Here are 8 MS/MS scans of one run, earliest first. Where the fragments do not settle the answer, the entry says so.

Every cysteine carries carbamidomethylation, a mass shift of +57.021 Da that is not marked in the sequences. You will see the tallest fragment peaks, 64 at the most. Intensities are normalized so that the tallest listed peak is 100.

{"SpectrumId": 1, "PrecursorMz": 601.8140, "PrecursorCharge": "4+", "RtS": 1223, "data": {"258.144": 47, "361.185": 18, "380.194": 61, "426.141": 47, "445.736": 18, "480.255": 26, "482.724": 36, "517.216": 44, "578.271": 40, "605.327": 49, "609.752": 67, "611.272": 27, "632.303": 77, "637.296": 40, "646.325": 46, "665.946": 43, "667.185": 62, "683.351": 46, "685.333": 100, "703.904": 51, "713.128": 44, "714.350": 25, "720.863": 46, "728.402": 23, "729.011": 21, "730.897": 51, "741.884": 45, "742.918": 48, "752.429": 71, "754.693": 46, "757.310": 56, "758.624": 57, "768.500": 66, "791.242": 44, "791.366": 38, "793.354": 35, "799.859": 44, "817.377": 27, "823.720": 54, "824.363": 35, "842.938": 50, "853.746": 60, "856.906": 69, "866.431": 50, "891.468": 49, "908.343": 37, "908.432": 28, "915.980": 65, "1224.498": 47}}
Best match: not identified

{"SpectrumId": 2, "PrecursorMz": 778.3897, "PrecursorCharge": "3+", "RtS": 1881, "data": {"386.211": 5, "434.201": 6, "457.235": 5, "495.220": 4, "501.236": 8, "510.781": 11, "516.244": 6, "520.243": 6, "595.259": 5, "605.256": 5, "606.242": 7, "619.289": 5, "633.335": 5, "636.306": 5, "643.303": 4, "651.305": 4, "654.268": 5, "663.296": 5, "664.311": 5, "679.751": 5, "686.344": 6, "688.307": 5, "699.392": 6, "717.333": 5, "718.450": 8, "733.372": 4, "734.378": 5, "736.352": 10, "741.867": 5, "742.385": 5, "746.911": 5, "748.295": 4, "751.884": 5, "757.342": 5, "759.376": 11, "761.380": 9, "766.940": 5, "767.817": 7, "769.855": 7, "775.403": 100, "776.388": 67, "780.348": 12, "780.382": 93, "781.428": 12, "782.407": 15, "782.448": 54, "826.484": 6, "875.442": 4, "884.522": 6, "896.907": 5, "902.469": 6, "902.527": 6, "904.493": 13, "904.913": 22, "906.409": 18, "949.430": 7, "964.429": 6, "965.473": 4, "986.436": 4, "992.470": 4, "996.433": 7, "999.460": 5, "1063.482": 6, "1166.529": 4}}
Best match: unassigned

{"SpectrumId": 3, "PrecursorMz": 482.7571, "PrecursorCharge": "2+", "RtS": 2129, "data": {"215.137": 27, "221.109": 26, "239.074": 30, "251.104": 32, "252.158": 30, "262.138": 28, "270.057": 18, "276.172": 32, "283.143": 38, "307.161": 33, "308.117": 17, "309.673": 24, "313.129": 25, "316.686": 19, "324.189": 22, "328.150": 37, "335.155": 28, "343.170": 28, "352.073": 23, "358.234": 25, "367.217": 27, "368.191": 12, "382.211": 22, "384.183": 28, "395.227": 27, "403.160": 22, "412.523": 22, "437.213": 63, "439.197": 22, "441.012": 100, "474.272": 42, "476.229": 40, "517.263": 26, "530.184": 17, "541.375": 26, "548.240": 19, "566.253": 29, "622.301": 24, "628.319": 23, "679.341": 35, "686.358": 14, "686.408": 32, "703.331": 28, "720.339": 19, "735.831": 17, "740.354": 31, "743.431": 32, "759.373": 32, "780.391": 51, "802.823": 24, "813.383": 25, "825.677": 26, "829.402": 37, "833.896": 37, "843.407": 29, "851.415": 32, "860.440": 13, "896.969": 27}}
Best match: IATLEFDR (90%)
Mods: none; Monoisotopic mass: 963.5025 Da
What each peak is: 437.21 -> y3 | 780.39 -> y6 | 679.34 -> y5 | 851.42 -> y7 | 566.25 -> y4 | 548.24 -> y4-H2O

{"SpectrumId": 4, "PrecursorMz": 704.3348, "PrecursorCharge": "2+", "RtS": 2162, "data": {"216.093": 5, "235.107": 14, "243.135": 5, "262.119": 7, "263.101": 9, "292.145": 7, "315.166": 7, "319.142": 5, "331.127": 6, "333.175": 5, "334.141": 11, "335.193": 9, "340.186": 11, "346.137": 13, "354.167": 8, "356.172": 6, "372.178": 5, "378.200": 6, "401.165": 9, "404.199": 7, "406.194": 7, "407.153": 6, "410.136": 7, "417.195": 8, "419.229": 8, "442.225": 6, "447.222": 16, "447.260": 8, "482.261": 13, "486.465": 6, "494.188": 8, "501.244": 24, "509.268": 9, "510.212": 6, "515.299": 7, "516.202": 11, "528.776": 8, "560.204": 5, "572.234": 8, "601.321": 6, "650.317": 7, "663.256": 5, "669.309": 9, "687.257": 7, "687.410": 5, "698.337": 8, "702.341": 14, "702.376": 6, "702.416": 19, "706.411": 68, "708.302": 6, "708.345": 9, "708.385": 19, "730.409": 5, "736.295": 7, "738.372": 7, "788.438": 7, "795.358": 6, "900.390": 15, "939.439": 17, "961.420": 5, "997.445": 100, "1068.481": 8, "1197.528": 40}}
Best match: LPEEM(ox)NDM(ox)KIR (30%); none of these (70%)
What each peak is: 1197.53 -> y9 | 939.44 -> y7 | 340.19 -> b3 | 1068.48 -> y8

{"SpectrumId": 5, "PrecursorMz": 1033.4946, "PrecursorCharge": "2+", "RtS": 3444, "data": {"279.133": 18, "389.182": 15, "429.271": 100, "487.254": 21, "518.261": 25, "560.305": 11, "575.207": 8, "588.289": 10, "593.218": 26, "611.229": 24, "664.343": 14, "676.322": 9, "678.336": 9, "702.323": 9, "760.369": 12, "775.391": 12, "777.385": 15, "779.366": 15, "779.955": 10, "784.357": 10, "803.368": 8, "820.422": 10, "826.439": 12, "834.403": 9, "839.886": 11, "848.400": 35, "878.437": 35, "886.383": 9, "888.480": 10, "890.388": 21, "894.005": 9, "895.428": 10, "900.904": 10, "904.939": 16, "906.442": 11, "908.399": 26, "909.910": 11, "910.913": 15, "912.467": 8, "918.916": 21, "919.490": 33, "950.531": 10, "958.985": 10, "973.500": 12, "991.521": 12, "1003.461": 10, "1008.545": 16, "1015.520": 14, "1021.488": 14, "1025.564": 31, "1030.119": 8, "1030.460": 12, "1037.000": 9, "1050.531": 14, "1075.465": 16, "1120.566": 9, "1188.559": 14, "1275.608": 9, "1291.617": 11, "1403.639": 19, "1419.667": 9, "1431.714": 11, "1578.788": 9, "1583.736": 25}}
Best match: M(ox)DVEDIVQEIFAAREER (45%); none of these (55%)
What each peak is: 878.44 -> y7 | 487.25 -> y8-H2O^2 | 1075.47 -> b9 | 1188.56 -> b10 | 973.50 -> y8-H2O | 991.52 -> y8 | 1120.57 -> y9

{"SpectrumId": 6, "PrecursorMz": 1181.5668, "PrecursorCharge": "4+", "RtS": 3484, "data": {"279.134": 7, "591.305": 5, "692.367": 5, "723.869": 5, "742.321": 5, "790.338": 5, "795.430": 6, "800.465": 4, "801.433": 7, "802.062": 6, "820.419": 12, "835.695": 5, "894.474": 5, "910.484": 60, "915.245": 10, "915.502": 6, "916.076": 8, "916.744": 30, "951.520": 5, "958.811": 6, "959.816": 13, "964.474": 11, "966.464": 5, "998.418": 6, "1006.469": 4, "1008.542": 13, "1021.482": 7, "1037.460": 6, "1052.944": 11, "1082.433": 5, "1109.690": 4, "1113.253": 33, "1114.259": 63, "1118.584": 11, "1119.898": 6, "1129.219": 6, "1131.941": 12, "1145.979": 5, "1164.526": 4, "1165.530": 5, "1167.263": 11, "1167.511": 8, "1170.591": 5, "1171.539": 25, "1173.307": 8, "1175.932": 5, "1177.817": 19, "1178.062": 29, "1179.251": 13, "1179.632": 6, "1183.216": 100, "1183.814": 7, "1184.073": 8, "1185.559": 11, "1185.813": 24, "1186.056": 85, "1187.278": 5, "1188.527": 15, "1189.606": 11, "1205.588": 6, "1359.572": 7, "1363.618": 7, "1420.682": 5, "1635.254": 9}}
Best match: unassigned

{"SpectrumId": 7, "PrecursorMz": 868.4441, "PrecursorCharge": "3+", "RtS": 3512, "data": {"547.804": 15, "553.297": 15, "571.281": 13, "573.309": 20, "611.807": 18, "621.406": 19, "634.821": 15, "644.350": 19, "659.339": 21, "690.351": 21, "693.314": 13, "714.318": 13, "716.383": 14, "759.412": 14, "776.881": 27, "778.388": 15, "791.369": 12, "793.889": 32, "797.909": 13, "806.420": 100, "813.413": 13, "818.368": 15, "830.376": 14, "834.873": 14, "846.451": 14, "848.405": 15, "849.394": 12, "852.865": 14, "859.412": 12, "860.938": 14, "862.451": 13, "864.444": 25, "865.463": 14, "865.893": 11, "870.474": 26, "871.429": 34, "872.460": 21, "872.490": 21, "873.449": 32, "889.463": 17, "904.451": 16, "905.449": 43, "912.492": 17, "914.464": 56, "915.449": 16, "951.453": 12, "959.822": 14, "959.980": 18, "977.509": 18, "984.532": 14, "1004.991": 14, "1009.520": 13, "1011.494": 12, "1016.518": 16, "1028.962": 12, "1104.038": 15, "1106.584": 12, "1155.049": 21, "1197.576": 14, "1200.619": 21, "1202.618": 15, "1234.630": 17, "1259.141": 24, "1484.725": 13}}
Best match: GLKPDVFTYNSLISGYGFAGNVQR (65%); none of these (35%)
What each peak is: 659.34 -> b12-H2O^2 | 573.31 -> y5 | 644.35 -> y6 | 611.81 -> b11^2 | 915.45 -> y17-NH3^2 | 634.82 -> y12^2 | 716.38 -> b13-NH3^2 | 759.41 -> b14-H2O^2 | 862.45 -> precursor-H2O^3 | 1011.49 -> y9

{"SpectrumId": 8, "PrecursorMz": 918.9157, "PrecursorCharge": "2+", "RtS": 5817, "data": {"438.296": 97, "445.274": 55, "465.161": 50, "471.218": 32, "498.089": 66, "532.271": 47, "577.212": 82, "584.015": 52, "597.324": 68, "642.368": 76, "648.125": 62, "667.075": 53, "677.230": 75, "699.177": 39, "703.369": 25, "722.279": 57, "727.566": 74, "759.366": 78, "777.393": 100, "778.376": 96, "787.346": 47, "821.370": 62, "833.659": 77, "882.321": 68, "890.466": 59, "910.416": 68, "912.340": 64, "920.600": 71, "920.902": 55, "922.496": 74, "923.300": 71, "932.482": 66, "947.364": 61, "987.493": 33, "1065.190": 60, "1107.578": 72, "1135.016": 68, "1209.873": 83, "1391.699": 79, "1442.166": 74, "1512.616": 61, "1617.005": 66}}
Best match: none found

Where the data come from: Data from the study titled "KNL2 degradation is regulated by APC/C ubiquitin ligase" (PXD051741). Sample from Arabidopsis thaliana. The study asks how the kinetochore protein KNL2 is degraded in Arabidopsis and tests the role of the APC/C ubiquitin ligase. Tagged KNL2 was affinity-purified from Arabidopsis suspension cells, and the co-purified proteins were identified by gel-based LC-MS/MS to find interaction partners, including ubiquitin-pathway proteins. Recorded for this sample: extract: IgG bead affinity purification, in-gel tryptic digest. The protease here was trypsin. The peptides were measured on maXis.